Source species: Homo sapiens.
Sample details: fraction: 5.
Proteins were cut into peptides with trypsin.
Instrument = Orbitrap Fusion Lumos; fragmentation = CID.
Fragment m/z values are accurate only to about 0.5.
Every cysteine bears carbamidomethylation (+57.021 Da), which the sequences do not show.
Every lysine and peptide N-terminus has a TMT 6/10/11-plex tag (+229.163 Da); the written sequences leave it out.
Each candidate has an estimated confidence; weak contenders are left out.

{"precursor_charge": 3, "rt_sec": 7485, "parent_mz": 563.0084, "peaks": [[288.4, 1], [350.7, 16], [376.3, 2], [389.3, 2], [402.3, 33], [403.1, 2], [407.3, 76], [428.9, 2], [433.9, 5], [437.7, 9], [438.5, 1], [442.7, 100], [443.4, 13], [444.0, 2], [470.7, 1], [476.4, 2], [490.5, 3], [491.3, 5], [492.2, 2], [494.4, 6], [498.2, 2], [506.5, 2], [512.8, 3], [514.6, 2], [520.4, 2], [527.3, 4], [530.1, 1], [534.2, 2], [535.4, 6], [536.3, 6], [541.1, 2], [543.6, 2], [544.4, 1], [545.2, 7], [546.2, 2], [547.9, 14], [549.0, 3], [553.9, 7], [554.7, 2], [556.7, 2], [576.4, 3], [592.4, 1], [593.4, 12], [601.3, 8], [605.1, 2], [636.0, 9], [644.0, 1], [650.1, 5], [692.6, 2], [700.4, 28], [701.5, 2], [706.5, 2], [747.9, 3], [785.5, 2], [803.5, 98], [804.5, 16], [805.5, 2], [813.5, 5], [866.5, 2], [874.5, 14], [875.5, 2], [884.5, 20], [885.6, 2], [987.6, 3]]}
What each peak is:
- y(4), 536.3
- y(5), 593.4
- y(6), 706.5
- y(7), 803.5
- y(7)++, 402.3
- y(8), 874.5
- y(8)++, 437.7
- y(9), 987.6
- y(9)++, 494.4
- b(5), 601.3
- b(6), 700.4
- b(6)++, 350.7
- b(7), 813.5
- b(7)++, 407.3
- b(8), 884.5
- b(8)++, 442.7
- b(9)++, 491.3
- b(10)++, 547.9
- b(14)-H2O++, 747.9
- b(6) M+1, 701.5
- y(7) M+1, 804.5
- y(8) M+1, 875.5
- b(8) M+1, 885.6
Candidate: AASAAVLAPLGFTLR
P(correct): 99%
Alternatives: none
PTMs: only the fixed ones
Monoisotopic mass: 1686.0031 Da
Mass error: +0.1 ppm
Bonds covered: 7 of 14
Source protein: Dehydrodolichyl diphosphate synthase complex subunit NUS1 (NUS1, Q96E22)
Measured neutral mass: 1686.003 Da
Stretches of unproven order: A1-A5, F12-R15